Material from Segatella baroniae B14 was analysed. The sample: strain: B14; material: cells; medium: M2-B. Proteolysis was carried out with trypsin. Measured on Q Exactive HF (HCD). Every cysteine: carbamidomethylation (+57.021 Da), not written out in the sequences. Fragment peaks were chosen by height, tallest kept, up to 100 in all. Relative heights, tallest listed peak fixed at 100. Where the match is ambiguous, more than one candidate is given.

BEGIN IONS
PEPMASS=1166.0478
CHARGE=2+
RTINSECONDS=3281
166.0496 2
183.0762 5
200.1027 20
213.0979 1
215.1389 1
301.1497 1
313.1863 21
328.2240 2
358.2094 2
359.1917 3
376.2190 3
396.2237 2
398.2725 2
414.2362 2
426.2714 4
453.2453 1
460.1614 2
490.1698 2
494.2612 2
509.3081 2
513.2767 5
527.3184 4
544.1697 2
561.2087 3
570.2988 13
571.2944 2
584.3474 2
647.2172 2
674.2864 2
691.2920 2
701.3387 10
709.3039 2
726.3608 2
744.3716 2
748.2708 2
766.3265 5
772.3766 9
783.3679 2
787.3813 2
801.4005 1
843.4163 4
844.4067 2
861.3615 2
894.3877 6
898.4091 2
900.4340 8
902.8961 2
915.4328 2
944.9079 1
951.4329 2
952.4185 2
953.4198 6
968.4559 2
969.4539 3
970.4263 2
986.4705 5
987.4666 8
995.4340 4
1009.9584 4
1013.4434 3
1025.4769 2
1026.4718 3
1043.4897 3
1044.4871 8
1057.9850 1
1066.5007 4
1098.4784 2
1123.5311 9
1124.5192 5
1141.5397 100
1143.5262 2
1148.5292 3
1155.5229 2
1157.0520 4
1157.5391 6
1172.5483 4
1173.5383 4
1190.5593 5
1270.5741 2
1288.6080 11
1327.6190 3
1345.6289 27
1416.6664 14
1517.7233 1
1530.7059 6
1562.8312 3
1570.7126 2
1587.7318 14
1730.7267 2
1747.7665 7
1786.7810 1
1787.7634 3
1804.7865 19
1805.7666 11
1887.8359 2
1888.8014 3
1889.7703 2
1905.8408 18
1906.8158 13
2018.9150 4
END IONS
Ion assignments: 183.0762 [b2-NH3], 200.1027 [b2], 215.1389 [LT internal], 313.1863 [b3], 328.2240 [LLT internal], 358.2094 [y3-H2O], 359.1917 [y3-NH3], 376.2190 [y3], 398.2725 [a4], 426.2714 [b4], 509.3081 [b5-H2O], 513.2767 [y4], 527.3184 [b5], 570.2988 [y5], 701.3387 [y6], 726.3608 [b7-H2O], 744.3716 [b7], 772.3766 [y7], 843.4163 [y8], 894.3877 [y19-NH3²⁺], 898.4091 [b9-NH3], 900.4340 [y9], 902.8961 [y19²⁺], 915.4328 [b9], 944.9079 [y20-NH3²⁺], 953.4198 [y20²⁺], 968.4559 [b10-H2O], 969.4539 [b10-H2O iso1], 986.4705 [b10], 987.4666 [y10], 1009.9584 [y21²⁺], 1025.4769 [b11-H2O], 1026.4718 [b11-NH3], 1043.4897 [b11], 1044.4871 [y11], 1057.9850 [y22-NH3²⁺], 1066.5007 [y22²⁺], 1123.5311 [y12-H2O], 1124.5192 [y12-NH3], 1141.5397 [y12], 1157.0520 [parent-H2O²⁺], 1157.5391 [parent-NH3²⁺], 1172.5483 [b12-H2O], 1173.5383 [b12-NH3], 1190.5593 [b12], 1288.6080 [y13], 1327.6190 [b14-NH3], 1345.6289 [y14], 1416.6664 [y15], 1530.7059 [y16], 1570.7126 [y17-NH3], 1587.7318 [y17], 1730.7267 [y18-NH3], 1747.7665 [y18], 1786.7810 [y19-H2O], 1787.7634 [y19-NH3], 1804.7865 [y19], 1887.8359 [y20-H2O], 1888.8014 [y20-NH3], 1905.8408 [y20], 2018.9150 [y21]
Proposed peptide: AQLLTGCGNAGFPGSGAAMGHQTK (confidence 99%)
Modified residues: only the fixed ones
Molecular formula: C97H155N31O32S2
Precursor error: -3.7 ppm
Share of listed intensity explained: 82%
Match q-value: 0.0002
Neutral mass: 2330.081 Da
Residues whose order the peaks leave open: A1-Q2, Q22-K24